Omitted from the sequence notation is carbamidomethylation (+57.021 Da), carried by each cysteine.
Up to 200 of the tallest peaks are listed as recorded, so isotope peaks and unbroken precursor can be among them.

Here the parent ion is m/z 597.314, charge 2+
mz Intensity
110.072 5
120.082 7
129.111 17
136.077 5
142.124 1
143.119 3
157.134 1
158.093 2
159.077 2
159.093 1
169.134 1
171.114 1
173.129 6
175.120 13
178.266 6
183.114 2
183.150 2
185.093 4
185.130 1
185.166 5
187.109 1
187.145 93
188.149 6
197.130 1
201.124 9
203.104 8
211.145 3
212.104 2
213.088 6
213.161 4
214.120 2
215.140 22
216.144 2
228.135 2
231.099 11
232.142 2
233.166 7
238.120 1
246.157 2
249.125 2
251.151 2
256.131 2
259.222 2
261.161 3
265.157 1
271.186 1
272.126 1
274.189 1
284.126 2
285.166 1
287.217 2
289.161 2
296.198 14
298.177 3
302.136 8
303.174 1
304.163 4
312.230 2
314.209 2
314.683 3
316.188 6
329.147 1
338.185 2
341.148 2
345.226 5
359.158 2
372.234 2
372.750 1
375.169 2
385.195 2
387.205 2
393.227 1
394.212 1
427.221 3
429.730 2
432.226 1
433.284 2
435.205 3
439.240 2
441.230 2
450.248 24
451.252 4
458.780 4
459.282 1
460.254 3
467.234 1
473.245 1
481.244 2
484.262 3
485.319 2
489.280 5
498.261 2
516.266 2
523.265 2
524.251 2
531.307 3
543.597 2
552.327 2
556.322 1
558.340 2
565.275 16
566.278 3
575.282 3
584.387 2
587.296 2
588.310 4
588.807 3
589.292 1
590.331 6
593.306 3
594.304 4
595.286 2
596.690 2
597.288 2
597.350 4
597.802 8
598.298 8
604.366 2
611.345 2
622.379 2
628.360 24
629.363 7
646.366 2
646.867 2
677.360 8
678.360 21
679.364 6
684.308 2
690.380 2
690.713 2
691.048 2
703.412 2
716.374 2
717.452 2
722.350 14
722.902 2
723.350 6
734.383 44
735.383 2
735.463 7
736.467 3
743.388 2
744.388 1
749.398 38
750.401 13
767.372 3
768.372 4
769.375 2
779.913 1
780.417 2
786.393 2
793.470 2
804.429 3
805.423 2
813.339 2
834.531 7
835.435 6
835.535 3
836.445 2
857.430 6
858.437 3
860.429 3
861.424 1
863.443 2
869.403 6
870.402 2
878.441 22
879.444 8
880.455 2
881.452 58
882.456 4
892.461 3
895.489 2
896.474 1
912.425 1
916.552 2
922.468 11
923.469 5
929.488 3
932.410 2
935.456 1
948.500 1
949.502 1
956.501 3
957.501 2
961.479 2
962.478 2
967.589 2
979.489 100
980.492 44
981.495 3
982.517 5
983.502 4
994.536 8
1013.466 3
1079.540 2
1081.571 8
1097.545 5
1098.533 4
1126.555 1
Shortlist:
#1 TITEALDGFAR (confidence 99%)
PTMs: none
Chemical formula: C52H84N14O18
Calculated mass: 1192.6088 Da
Matched intensity: 47%
Cleavages seen: 9 of 10
Taxon: Rhizobium etli
Observed mass: 1192.613 Da
What each peak is:
m/z 175.120: y1
m/z 246.157: y2
m/z 393.227: y3
m/z 450.248: y4
m/z 565.275: y5
m/z 678.360: y6
m/z 749.398: y7
m/z 878.441: y8
m/z 979.489: y9
m/z 215.140: b2
m/z 316.188: b3
m/z 516.266: b5
m/z 158.093: y1-NH3
m/z 860.429: y8-H2O
m/z 961.479: y9-H2O
m/z 481.244: y9-H2O 2+
m/z 197.130: b2-H2O
m/z 298.177: b3-H2O
m/z 427.221: b4-H2O
m/z 498.261: b5-H2O
m/z 611.345: b6-H2O
m/z 187.145: a2
m/z 588.310: precursor-H2O 2+
m/z 157.134: internal AL-CO
m/z 185.130: internal AL
m/z 203.104: internal TE-CO
m/z 213.088: internal TE-H2O
m/z 231.099: internal TE
m/z 284.126: internal TEA-H2O
m/z 302.136: internal TEA
m/z 120.082: F immonium
m/z 188.149: a2 isotope
m/z 216.144: b2 isotope
m/z 451.252: y4 isotope
m/z 566.278: y5 isotope
m/z 588.807: precursor-H2O 2+ isotope
m/z 679.364: y6 isotope
m/z 750.401: y7 isotope
m/z 879.444: y8 isotope
m/z 880.455: y8 2nd isotope
m/z 962.478: y9-H2O isotope
m/z 980.492: y9 isotope
m/z 981.495: y9 2nd isotope

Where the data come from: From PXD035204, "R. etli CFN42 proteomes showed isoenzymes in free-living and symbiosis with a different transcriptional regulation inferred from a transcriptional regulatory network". This one is from Rhizobium etli CFN 42. Experimental condition: strain: CFN42; material: bacteroids from root nodules; setting: symbiosis with Phaseolus vulgaris; time: 18 days post-inoculation. The digesting enzyme was trypsin. Recorded with HCD fragmentation (instrument: LTQ).